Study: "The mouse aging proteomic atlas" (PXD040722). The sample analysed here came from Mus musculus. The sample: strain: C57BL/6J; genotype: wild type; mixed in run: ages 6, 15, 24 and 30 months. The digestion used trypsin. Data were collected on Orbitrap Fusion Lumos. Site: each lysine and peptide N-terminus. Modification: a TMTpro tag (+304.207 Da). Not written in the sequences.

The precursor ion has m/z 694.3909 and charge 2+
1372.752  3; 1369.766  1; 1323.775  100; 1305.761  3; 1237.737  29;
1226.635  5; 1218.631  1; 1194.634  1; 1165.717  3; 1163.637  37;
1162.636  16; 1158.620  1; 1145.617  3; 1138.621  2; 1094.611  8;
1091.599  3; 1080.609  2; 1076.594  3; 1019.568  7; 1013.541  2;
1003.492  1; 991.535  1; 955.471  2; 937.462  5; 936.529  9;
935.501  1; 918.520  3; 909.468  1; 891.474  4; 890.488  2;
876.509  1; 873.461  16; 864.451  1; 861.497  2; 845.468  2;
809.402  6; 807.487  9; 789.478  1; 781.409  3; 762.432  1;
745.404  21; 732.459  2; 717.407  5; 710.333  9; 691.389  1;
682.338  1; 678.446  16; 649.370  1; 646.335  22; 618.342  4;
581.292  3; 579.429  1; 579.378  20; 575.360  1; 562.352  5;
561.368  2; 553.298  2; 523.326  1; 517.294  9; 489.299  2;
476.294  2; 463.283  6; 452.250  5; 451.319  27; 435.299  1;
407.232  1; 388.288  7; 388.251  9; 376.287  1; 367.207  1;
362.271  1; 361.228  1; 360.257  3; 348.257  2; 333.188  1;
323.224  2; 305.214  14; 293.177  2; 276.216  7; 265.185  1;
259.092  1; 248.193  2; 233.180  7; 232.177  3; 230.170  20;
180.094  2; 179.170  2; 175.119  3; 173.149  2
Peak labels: 451.32 (y1) | 579.38 (y3) | 678.45 (y4) | 807.49 (y5) | 936.53 (y6) | 452.25 (b1) | 581.29 (b2) | 710.33 (b3) | 809.40 (b4) | 937.46 (b6) | 561.37 (y3-H2O) | 562.35 (y3-NH3) | 789.48 (y5-H2O) | 918.52 (y6-H2O) | 517.29 (b2-CH4SO) | 646.34 (b3-CH4SO) | 745.40 (b4-CH4SO) | 873.46 (b6-CH4SO) | 553.30 (a2) | 682.34 (a3) | 781.41 (a4) | 909.47 (a6) | 305.21 (whole tag)
Plausible peptides:
1. M[Oxidation]EEVAGK 0.75